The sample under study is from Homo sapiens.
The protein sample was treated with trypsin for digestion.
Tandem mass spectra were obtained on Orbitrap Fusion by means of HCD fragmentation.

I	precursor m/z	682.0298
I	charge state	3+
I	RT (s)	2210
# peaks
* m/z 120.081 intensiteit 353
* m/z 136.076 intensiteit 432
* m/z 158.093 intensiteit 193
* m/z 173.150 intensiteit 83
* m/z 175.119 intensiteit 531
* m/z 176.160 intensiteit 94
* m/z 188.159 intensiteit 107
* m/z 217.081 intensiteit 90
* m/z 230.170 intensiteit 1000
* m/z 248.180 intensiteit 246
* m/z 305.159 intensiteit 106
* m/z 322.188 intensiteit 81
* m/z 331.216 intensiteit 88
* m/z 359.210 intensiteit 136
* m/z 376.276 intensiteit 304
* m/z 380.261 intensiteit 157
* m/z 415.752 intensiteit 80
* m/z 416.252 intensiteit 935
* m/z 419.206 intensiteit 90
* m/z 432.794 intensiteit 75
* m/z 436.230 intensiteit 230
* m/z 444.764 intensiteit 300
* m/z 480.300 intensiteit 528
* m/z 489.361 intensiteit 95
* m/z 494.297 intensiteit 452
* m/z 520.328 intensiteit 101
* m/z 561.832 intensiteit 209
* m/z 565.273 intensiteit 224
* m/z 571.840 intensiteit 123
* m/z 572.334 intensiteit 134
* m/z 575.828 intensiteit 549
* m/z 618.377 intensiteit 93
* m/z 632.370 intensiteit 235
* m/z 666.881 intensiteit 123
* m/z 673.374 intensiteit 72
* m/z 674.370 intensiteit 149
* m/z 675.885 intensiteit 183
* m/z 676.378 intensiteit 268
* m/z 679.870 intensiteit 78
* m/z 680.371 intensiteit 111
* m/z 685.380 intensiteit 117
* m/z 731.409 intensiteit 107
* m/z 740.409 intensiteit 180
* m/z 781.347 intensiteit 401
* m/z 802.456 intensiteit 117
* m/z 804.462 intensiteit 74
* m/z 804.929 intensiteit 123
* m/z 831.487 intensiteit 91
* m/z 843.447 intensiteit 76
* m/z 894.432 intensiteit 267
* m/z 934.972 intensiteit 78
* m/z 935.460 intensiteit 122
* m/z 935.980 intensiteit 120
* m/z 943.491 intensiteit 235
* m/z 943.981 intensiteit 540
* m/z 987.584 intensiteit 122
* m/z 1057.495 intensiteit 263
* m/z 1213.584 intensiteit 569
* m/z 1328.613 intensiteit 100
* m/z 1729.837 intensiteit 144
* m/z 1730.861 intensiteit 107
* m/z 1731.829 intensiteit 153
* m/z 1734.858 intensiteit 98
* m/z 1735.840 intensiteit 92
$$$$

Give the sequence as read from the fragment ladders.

The neutral mass of the precursor (m/z 682.0298, 3+) is 2043.068 Da.

y ions, from the C-terminus, starting at water plus a proton (19.018):
y1 175.119: +156.101 = R
y2 322.188: +147.069 = F
y3 436.230: +114.042 = N
y4 565.273: +129.043 = E
y6 781.347: +216.074 = a gap that fits D + T, or E + S (order open)
y7 894.432: +113.085 = L/I
y8 1057.495: +163.063 = Y
y(n) 1213.584: +156.089 = a gap that fits R, or G + V (order open)
y(n) 1328.613: +115.029 = a gap consistent with D
Gap between the last y ion and the whole peptide (MH+): 715.46 = a gap that fits E + K(+229.16), after taking off the terminal +229.16 (order open)

Series: b; read from: N-terminus; start: a proton (1.007):
b1 359.210: +358.203 = E with the terminal +229.16
b(n) 987.584: +628.374 = a gap, left open

Joining the ladders at b 359.210 and y 1328.613: 357.26 = K(+229.16)

Reading, N- to C-terminus: [+229.1629]-EK[+229.1629][115.029][156.089]YL[216.074]ENFR (unresolved stretches are given as masses). Any L could be I.

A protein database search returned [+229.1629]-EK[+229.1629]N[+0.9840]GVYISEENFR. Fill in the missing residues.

Gap 115.029 -> N[+0.9840] (115.027)
Gap 156.089 -> GV (156.090)
Gap 216.074 -> SE (216.075)
The whole peptide comes to 2043.068 Da, against 2043.068 measured.

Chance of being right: 0.99
Fragment assignments: 120.08 is imm. F, 136.08 is imm. Y, 158.09 is y1-NH3, 175.12 is y1, 217.08 is int(SE), 230.17 is intact tag, 305.16 is y2-NH3, 322.19 is y2, 331.22 is a1, 359.21 is b1, 416.25 is b3^2, 419.21 is y3-NH3, 436.23 is y3, 444.76 is b4^2, 494.30 is b5^2, 565.27 is y4, 575.83 is b6^2, 632.37 is b7^2, 666.88 is b8-H2O^2, 675.89 is b8^2, 731.41 is b9-H2O^2, 740.41 is b9^2, 781.35 is y6, 804.93 is b10^2, 894.43 is y7, 987.58 is b5, 1057.50 is y8, 1213.58 is y10, 1328.61 is y11